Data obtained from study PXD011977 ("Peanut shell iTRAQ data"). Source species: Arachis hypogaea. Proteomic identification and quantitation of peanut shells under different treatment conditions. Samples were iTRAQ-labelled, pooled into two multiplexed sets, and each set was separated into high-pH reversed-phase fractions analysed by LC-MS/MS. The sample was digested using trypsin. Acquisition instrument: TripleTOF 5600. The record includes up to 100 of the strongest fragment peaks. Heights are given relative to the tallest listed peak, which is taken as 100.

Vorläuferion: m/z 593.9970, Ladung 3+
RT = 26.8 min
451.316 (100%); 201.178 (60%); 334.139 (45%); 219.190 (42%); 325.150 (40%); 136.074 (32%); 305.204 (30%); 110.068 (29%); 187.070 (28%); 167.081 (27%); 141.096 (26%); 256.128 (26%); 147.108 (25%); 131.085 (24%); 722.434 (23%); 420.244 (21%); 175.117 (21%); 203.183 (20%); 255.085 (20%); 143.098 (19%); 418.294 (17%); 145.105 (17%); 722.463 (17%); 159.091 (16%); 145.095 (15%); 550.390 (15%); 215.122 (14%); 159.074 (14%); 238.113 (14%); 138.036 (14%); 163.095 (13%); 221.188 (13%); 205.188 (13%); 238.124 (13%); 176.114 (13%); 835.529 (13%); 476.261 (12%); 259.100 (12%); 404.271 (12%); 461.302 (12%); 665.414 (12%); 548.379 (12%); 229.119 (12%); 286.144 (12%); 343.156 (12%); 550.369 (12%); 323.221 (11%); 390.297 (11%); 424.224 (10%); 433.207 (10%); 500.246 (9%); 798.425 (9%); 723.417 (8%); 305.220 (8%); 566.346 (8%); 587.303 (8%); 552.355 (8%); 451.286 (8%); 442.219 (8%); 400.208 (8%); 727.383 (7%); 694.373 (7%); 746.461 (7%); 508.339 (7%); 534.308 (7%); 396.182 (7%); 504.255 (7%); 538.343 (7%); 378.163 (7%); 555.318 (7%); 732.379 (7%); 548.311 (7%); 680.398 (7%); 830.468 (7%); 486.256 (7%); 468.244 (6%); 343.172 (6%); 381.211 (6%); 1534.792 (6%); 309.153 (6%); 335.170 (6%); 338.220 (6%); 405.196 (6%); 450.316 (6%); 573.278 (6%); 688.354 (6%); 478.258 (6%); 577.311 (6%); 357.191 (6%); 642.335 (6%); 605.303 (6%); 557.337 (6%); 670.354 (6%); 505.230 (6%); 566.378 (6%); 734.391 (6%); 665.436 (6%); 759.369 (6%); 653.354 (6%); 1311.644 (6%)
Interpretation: DAFVAPSASVIGDVK(+304.21) 99%
Modified residues: an iTRAQ 8-plex tag on K15
Elemental formula: C73[13C]7H130N19[15N]O25
Calculated monoisotopic mass: 1778.9721 Da
Explained intensity: 20%
Bonds covered: 10 of 14
Taxon: Arachis hypogaea
Observed mass: 1778.969 Da
Order taken from the database: D1-A2, P6-A8, S9-V10
Explained peaks: {"451.316": "y_1", "550.390": "y_2", "665.414": "y_3", "722.434": "y_4", "835.529": "y_5", "187.070": "b_2", "334.139": "b_3", "433.207": "b_4", "504.255": "b_5", "759.369": "b_8", "1311.644": "b_14-H2O", "159.074": "a_2"}